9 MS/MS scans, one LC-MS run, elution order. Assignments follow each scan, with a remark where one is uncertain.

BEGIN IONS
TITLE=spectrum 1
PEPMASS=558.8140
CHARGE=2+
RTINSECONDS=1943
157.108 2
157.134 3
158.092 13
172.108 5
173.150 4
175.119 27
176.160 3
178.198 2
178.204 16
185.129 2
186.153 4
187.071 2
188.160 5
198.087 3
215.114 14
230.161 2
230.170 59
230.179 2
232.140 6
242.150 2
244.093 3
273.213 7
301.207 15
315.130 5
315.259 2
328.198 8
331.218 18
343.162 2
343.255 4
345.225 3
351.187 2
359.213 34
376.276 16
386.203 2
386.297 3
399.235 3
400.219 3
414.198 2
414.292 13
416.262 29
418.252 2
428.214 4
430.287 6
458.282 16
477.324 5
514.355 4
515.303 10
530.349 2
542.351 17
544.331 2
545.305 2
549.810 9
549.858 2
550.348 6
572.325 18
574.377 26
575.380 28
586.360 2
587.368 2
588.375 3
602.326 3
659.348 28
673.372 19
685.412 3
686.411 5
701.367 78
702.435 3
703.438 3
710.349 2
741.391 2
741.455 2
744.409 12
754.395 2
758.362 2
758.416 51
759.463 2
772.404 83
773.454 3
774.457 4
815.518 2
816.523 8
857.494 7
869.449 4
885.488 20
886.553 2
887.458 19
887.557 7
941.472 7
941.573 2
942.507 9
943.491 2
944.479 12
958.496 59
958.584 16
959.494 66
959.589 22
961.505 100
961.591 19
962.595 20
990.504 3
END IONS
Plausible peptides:
1) (tmt)-EVGGEALGR 0.99
PTMs: a TMT 6/10/11-plex tag on the N-terminus
Theoretical neutral mass: 1115.6138 Da
Neutral mass: 1115.613 Da
Peak annotations: 772.404 (b6), 701.367 (b5), 230.170 (tag ion), 758.416 (y8), 359.213 (b1), 416.262 (y4), 659.348 (y7), 175.119 (y1), 885.488 (b7), 673.372 (a5), 572.325 (b4), 331.218 (a1), 458.282 (b2), 215.114 (y2-NH3), 158.092 (y1-NH3), 744.409 (a6), 515.303 (b3), 549.810 (precursor-H2O(2+)), 942.507 (b8), 328.198 (y3-NH3), 857.494 (a7), 232.140 (y2), 430.287 (a2), 315.130 (int(GGEA)), 602.326 (y6), 345.225 (y3), 244.093 (int(GGE)), 399.235 (y4-NH3), 343.162 (int(VGGE)), 754.395 (b6-H2O), 157.108 (y1-H2O), 741.391 (y8-NH3), 545.305 (y5), 242.150 (int(ALG)), 544.331 (a4)

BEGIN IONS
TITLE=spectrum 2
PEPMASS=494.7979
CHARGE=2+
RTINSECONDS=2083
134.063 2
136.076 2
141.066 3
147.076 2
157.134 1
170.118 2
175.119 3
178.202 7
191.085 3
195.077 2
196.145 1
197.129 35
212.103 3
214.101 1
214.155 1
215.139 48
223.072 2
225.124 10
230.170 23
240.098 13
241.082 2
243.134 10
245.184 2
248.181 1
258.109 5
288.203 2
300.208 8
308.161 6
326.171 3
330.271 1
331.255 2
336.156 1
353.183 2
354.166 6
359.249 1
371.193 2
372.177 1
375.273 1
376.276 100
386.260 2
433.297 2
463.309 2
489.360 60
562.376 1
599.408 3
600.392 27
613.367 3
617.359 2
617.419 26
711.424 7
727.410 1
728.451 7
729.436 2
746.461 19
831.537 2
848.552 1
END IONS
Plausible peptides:
1) EIEAIGK(tmt) 0.80
2) another sequence or form 0.20
Neutral mass: 987.581 Da
Peak annotations: 376.276 (y1), 215.139 (a2), 600.392 (y4-NH3), 617.419 (y4), 230.170 (tag ion), 746.461 (y5), 225.124 (b2-H2O), 243.134 (b2), 728.451 (y5-H2O), 354.166 (b3-H2O), 599.408 (y4-H2O), 371.193 (int(EAIG)), 729.436 (y5-NH3), 433.297 (y2), 372.177 (b3), 359.249 (y1-NH3)

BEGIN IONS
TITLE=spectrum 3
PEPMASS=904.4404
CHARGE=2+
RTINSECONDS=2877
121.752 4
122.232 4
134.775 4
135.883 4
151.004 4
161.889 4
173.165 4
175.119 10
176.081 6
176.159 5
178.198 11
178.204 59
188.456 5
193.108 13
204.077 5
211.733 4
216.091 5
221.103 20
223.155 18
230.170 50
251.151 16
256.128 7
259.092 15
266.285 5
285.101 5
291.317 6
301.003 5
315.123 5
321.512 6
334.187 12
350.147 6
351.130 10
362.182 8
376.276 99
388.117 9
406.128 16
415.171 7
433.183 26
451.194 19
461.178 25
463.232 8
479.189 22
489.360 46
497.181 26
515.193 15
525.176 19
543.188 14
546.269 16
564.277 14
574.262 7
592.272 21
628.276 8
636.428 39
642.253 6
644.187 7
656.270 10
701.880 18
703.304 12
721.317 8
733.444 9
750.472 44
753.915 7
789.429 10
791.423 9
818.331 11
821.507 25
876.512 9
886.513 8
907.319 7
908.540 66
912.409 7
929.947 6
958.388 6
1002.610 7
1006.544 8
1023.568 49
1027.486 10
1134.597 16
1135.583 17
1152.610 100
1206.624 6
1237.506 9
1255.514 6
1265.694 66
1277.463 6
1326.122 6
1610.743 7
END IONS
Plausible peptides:
1) EEM(ox)HLEDSANFIK(tmt) 0.99
PTMs: oxidation on M3 and a TMT 6/10/11-plex tag on K13
Theoretical neutral mass: 1806.8661 Da
Neutral mass: 1806.866 Da
Peak annotations: 1152.610 (y8), 376.276 (y1), 908.540 (y6), 1265.694 (y9), 230.170 (tag ion), 1023.568 (y7), 489.360 (y2), 750.472 (y4), 636.428 (y3), 821.507 (y5), 479.189 (b4-CH4SO), 592.272 (b5-CH4SO), 525.176 (b4-H2O), 701.880 (y10(2+)), 223.155 (int(HL-CO)), 1135.583 (y8-NH3), 251.151 (int(HL)), 406.128 (b3), 1134.597 (y8-H2O), 259.092 (b2), 515.193 (a4), 543.188 (b4), 656.270 (b5), 388.117 (b3-H2O), 733.444 (y4-NH3), 1006.544 (y7-NH3), 721.317 (b6-CH4SO), 628.276 (a5), 285.101 (int(M(ox)H))

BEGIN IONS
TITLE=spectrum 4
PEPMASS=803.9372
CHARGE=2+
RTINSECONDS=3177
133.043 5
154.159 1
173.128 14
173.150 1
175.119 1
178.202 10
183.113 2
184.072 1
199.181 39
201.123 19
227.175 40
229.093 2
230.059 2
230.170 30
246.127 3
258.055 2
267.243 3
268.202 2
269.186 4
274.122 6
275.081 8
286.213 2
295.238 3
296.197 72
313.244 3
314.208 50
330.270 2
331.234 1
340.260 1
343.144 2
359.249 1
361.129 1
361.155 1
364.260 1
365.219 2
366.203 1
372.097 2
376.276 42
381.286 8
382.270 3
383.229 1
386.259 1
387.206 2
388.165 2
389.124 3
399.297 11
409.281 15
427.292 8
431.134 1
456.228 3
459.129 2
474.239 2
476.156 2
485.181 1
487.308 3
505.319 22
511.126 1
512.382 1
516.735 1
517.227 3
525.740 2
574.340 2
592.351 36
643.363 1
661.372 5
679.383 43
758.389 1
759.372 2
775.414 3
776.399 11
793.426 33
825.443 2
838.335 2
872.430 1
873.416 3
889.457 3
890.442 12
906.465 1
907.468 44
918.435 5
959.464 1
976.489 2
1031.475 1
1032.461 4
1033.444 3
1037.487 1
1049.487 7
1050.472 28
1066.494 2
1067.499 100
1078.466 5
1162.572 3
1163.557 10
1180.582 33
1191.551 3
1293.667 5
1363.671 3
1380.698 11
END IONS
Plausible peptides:
1) SLLLGTDM(ox)AANQK(tmt) 0.45
2) another sequence or form 0.55
Neutral mass: 1605.860 Da
Peak annotations: 296.197 (b3-H2O), 314.208 (b3), 376.276 (y1), 1180.582 (y9), 230.170 (tag ion), 201.123 (b2), 409.281 (b4-H2O), 173.128 (a2), 399.297 (a4), 1163.557 (y9-NH3), 427.292 (b4), 1293.667 (y10), 487.308 (y2-NH3), 1162.572 (y9-H2O), 183.113 (b2-H2O), 286.213 (a3), 340.260 (int(LLL)), 359.249 (y1-NH3)

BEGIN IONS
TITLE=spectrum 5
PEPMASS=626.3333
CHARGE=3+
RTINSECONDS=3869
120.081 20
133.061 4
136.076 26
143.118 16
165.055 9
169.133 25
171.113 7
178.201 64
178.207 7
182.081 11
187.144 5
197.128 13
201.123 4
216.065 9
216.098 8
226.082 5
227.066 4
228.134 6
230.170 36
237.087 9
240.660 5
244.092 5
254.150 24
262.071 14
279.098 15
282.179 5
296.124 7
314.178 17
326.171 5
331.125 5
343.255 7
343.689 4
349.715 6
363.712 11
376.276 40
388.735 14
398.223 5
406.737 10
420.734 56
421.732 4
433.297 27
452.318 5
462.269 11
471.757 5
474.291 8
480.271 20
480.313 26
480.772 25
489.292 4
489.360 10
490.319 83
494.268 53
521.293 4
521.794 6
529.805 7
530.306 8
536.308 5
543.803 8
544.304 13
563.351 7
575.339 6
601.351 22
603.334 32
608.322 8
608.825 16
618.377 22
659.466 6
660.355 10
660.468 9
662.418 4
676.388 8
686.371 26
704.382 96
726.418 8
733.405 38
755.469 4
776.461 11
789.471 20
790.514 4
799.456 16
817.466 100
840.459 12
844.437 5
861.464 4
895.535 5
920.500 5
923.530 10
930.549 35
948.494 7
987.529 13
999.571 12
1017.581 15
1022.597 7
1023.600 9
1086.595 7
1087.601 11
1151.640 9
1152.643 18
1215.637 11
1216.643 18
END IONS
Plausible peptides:
1) (tmt)-LHM(ox)VNFVEPVGLNY 0.99
PTMs: a TMT 6/10/11-plex tag on the N-terminus and oxidation on M3
Theoretical neutral mass: 1875.9756 Da
Neutral mass: 1875.978 Da
Peak annotations: 420.734 (b5(2+)), 494.268 (b6(2+)), 230.170 (tag ion), 136.076 (Imm-Y), 480.313 (b2), 254.150 (int(PVG)), 120.081 (Imm-F), 314.178 (b3(2+)), 279.098 (y2-NH3), 987.529 (b6), 840.459 (b5), 363.712 (b4(2+)), 776.461 (b5-CH4SO), 182.081 (y1), 1215.637 (b8), 923.530 (b6-CH4SO), 1151.640 (b8-CH4SO), 608.322 (b8(2+)), 726.418 (b4), 543.803 (b7(2+)), 1086.595 (b7), 343.255 (b1), 1022.597 (b7-CH4SO), 296.124 (y2), 563.351 (b3-CH4SO), 326.171 (int(VEP)), 240.660 (b2(2+)), 452.318 (a2), 662.418 (b4-CH4SO)

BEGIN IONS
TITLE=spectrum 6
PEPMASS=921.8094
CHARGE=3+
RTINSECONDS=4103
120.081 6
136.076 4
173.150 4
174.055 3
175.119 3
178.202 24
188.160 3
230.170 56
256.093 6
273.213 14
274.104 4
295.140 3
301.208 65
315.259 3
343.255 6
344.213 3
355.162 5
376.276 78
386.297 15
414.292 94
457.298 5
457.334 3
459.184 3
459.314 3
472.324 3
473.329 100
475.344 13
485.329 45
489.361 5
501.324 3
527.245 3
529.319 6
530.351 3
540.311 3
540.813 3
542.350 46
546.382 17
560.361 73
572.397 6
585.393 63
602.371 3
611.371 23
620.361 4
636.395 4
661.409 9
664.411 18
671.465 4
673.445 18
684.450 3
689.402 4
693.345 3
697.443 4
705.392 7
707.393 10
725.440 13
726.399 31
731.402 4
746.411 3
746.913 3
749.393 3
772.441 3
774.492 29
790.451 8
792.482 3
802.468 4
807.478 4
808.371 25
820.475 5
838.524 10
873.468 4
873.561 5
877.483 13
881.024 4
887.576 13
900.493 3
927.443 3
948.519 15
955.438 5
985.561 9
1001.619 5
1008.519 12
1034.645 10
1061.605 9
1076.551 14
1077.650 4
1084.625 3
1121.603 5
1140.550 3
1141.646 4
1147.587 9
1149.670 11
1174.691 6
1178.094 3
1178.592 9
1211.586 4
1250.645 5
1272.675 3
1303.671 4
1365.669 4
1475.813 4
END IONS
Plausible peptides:
1) (tmt)-LSATSTW(diox)LEDEGFGATTVM(ox)LK(tmt) 0.75
2) another sequence or form 0.25
Neutral mass: 2762.406 Da
Peak annotations: 473.329 (a3), 376.276 (y1), 230.170 (tag ion), 1008.519 (b7), 661.409 (a5), 790.451 (b6), 120.081 (Imm-F), 343.255 (b1), 572.397 (y3-CH4SO), 489.361 (y2), 1001.619 (y8-CH4SO), 1121.603 (b8), 873.561 (y6-CH4SO), 1250.645 (b9), 636.395 (y3), 1365.669 (b10), 671.465 (y4-CH4SO), 689.402 (b5), 602.371 (b4), 315.259 (a1), 772.441 (b6-H2O), 501.324 (b3)

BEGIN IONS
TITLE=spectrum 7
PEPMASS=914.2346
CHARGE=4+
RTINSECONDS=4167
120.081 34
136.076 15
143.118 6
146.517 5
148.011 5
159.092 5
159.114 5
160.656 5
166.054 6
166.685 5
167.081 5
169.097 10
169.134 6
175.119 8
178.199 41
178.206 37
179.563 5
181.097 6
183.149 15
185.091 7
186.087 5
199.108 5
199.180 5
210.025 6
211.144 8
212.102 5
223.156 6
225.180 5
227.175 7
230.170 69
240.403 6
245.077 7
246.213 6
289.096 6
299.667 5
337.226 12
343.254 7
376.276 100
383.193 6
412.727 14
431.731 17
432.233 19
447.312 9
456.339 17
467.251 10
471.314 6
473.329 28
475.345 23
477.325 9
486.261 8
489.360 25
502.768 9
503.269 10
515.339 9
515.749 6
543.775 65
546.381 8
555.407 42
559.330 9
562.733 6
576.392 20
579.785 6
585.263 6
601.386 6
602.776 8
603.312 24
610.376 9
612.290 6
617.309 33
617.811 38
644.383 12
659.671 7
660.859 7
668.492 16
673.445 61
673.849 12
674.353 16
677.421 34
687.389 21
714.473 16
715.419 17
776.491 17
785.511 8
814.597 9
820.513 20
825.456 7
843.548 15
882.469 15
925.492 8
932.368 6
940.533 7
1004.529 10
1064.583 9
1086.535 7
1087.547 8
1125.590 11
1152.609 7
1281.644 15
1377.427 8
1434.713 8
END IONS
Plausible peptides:
1) (tmt)-TAIEAM(ox)AAVFGGTQSLHTNSFDEALGLPTVK(tmt) via the M+3 peak 0.70
2) (tmt)-TAIEAM(ox)AAVFGGTQSLHTN(deam)SFDEALGLPTVK(tmt) via the M+2 peak 0.15
3) another sequence or form 0.15
The extra dalton could be deamidation or an isotope peak.
Neutral mass: 3652.909 Da (M+3 peak)
Peak annotations for the first candidate: 376.276 (y1), 230.170 (tag ion), 673.445 (y4), 120.081 (Imm-F), 475.345 (y2), 576.392 (y3), 715.419 (b5), 843.548 (y6), 644.383 (b4), 337.226 (y4(2+)), 1004.529 (b8), 515.339 (b3), 940.533 (b8-CH4SO)

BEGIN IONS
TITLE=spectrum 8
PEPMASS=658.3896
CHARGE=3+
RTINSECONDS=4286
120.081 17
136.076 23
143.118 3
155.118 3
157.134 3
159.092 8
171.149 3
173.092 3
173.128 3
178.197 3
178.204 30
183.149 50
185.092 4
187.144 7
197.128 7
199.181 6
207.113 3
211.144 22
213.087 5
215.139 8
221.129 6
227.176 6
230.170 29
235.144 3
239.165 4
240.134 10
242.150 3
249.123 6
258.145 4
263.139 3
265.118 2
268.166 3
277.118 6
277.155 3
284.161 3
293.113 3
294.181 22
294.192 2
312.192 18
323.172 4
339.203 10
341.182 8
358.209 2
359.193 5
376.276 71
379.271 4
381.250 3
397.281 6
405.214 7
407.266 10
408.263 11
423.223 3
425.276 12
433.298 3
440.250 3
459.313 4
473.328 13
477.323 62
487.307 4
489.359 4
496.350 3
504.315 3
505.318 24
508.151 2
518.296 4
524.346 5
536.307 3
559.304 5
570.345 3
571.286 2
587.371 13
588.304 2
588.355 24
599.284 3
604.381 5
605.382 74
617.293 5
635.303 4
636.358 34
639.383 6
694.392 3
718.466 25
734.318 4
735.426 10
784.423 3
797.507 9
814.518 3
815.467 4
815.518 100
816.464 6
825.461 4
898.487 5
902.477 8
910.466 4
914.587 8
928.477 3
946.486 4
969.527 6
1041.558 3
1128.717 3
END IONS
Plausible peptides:
1) GSLTFEPLTLVPIQTK(tmt) 0.99
PTMs: a TMT 6/10/11-plex tag on K16
Theoretical neutral mass: 1972.1448 Da
Neutral mass: 1972.147 Da
Peak annotations: 815.518 (y5), 605.382 (y3), 376.276 (y1), 477.323 (y2), 183.149 (int(PL-CO)), 230.170 (tag ion), 718.466 (y4), 588.355 (y3-NH3), 211.144 (int(PL)), 294.181 (int(PLT-H2O)), 312.192 (int(PLT)), 120.081 (Imm-F), 587.371 (y3-H2O), 425.276 (int(PLTL)), 408.263 (y5(2+)), 240.134 (b3-H2O), 339.203 (int(PIQ)), 797.507 (y5-H2O), 914.587 (y6), 341.182 (b4-H2O), 215.139 (int(LT)), 197.128 (int(VP)), 187.144 (int(LT-CO)), 221.129 (int(TF-CO)), 277.118 (int(FE)), 639.383 (y15(3+)), 249.123 (int(TF)), 617.293 (b6-H2O), 359.193 (b4), 524.346 (int(PLTLV)), 459.313 (y2-H2O), 239.165 (y2(2+)), 635.303 (b6), 946.486 (b9), 258.145 (b3), 242.150 (int(IQ)), 928.477 (b9-H2O), 440.250 (int(PIQT)), 1041.558 (b10-H2O), 1128.717 (y8), 294.192 (y3-H2O(2+))

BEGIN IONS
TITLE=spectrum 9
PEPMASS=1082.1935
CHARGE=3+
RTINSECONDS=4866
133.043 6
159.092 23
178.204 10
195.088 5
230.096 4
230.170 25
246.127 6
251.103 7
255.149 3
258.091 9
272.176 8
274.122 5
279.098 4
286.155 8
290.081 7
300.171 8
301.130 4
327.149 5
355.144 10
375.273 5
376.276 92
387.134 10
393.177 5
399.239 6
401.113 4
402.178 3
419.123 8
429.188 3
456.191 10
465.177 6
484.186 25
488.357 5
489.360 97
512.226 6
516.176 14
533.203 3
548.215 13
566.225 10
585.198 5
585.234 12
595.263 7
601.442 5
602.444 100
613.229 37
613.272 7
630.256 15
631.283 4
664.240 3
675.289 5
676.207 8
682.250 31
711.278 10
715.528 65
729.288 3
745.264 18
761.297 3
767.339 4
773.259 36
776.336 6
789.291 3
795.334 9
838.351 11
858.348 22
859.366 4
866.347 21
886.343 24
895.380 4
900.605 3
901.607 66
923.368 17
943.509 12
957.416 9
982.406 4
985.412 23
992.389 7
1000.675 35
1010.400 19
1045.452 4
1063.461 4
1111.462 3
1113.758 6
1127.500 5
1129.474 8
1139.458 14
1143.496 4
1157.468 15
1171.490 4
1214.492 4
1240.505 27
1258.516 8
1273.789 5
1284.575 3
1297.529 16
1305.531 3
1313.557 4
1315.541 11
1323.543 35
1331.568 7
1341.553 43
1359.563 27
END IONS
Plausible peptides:
1) DYWTYHGSFTTPPC(cam)EEC(cam)IVWLLLK(tmt) 0.99
PTMs: carbamidomethylation on C14, carbamidomethylation on C17 and a TMT 6/10/11-plex tag on K24
Theoretical neutral mass: 3243.5612 Da
Neutral mass: 3243.559 Da
Peak annotations: 602.444 (y3), 489.360 (y2), 376.276 (y1), 901.607 (y5), 715.528 (y4), 1341.553 (b11-H2O), 613.229 (int(PPC(cam)EE)), 773.259 (int(PPC(cam)EEC(cam))), 1000.675 (y6), 1240.505 (b10-H2O), 1359.563 (b11), 484.186 (int(PPC(cam)E)), 230.170 (tag ion), 159.092 (Imm-W), 866.347 (b6), 1010.400 (b8), 923.368 (b7), 1157.468 (b9), 516.176 (int(PC(cam)EE)), 1139.458 (b9-H2O), 548.215 (b4-H2O), 943.509 (y13(2+)), 838.351 (a6), 355.144 (int(PPC(cam))), 711.278 (b5-H2O), 387.134 (int(PC(cam)E)), 456.191 (int(TPPC(cam))), 566.225 (b4), 258.091 (int(PC(cam))), 1129.474 (a9), 1258.516 (b10), 300.171 (int(WL)), 286.155 (int(VW)), 676.207 (int(PC(cam)EEC(cam))), 272.176 (int(WL-CO)), 419.123 (int(C(cam)EE)), 992.389 (b8-H2O), 251.103 (a2), 1331.568 (a11), 290.081 (int(C(cam)E)), 1113.758 (y7), 246.127 (int(C(cam)I-CO)), 399.239 (int(IVW)), 465.177 (b3), 133.043 (Imm-C(cam)), 393.177 (int(GSFT)), 195.088 (int(HG)), 1273.789 (y8), 274.122 (int(C(cam)I)), 230.096 (int(PC(cam)-CO)), 279.098 (b2), 301.130 (int(YH)), 982.406 (a8), 401.113 (int(C(cam)EE-H2O)), 789.291 (int(PC(cam)EEC(cam)I)), 729.288 (b5), 402.178 (int(TYH)), 429.188 (int(HGSF))

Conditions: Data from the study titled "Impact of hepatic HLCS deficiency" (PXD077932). Taxonomy: Mus musculus. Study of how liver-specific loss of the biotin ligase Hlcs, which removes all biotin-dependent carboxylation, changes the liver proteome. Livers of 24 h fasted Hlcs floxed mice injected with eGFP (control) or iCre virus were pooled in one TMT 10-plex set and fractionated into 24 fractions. Recorded for this sample: run type: fraction series; material: liver; genotype: Hlcs floxed; time: 24 h fasted; tmt mix: eGFP-injected control and iCre-injected Hlcs liver knockout; fraction: 8. Proteolysis was carried out with trypsin. MS/MS on Orbitrap Fusion Lumos, fragmentation by HCD.